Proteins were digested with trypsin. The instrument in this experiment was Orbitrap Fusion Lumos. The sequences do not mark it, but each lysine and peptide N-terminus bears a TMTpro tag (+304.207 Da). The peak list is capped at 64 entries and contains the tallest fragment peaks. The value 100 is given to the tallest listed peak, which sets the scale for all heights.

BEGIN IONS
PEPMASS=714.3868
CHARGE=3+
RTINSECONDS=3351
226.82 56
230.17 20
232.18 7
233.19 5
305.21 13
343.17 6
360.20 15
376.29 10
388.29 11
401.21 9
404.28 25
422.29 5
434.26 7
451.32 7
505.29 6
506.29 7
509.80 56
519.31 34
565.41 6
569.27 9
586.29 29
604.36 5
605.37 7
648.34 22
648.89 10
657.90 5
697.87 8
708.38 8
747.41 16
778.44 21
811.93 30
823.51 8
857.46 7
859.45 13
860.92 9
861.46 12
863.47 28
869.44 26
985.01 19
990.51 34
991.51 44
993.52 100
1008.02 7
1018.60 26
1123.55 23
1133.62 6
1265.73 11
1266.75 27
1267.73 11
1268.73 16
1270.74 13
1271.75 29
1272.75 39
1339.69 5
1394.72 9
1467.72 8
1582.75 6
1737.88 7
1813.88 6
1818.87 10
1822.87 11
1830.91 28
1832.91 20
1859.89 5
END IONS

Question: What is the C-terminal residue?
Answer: The residue is arginine (R).

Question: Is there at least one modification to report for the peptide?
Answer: The answer is yes: deamidation on N2.

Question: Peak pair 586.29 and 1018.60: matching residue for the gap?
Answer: Gap of 432.31 observed, consistent with residue mass 432.30 for lysine (K) with a TMTpro tag.

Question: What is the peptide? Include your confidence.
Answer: VN(deam)EVNFDKPENAR
How sure: 0.99
Close rivals: none found

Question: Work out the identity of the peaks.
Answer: [(305.21, "intact tag"), (343.17, "y3-NH3"), (360.20, "y3"), (376.29, "a1"), (404.28, "b1"), (509.80, "y6^2"), (519.31, "b2"), (569.27, "y5-NH3"), (586.29, "y5"), (648.34, "b3"), (697.87, "y9^2"), (708.38, "prec-H2O^3"), (747.41, "b4"), (778.44, "b8^2"), (811.93, "y11^2"), (860.92, "y12-NH3^2"), (861.46, "b5"), (869.44, "y12^2"), (990.51, "b6-H2O"), (991.51, "b6-NH3"), (1018.60, "y6"), (1123.55, "b7"), (1133.62, "y7"), (1394.72, "y9"), (1737.88, "y12")]

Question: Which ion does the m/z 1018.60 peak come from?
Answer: m/z 1018.60 is assigned as y6, that is, the last 6 residues (KPENAR), charge 1+.

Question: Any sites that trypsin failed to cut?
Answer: No site was missed.

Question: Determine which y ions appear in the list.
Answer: y3, y5, y6, y7, y9, y11 and y12.